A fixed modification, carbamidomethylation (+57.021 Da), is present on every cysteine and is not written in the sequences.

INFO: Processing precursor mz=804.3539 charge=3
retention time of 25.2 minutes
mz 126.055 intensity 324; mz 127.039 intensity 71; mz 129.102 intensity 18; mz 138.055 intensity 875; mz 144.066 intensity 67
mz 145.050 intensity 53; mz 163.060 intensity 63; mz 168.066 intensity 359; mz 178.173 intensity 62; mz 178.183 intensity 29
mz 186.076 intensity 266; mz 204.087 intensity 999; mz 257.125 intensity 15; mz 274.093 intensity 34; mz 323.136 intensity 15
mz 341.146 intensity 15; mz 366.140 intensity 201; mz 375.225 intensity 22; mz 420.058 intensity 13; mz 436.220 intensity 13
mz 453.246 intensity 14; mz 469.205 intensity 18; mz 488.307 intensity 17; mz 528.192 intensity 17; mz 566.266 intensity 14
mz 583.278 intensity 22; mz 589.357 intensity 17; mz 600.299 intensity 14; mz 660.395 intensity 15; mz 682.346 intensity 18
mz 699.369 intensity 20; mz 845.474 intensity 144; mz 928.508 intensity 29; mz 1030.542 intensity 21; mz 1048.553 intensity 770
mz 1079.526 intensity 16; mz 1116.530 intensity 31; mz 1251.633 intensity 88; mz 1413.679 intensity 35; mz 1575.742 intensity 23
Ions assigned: ox HexNAc 204.087, ox HexNAc fragment 138.055, Y1 1048.553, ox HexNAc-2H2O 168.066, ox HexNAc-H2O 186.076, ox HexHexNAc 366.140, Y0 845.474, Y2 1251.633, ox HexNAc fragment 144.066, Y3 1413.679, Y4 1575.742, y_3 375.225, b_6-NH3 583.278, b_7 699.369, y_1-H2O 129.102, b_7-NH3 682.346, y_4 488.307, ox Hex2HexNAc 528.192, y_5 589.357, b_4-NH3 341.146, y_6 660.395, b_3 257.125, b_5-H2O 453.246, b_6 600.299
Best hit: AN[Glycan:HexNAc3Hex5Fuc1]ATIEVK (90%)
PTMs: an N-glycan of composition HexNAc3Hex5Fuc1 on N2
Molecular formula: C96H163N13O57
Error: +5.9 ppm
Matched intensity: 83%
Backbone bonds with an ion: 6 of 7
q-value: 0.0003

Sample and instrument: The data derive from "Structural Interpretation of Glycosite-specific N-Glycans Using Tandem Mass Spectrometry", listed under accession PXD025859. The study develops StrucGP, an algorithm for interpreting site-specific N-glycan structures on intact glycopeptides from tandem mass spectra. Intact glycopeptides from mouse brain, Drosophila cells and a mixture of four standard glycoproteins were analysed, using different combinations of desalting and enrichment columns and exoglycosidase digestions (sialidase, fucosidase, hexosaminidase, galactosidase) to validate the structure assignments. Sample details: organism: Mus musculus; material: brain; treatment: untreated; extract: MAX glycopeptide enrichment. The digesting enzyme was trypsin. How were the spectra acquired? On Orbitrap Fusion Lumos, using HCD.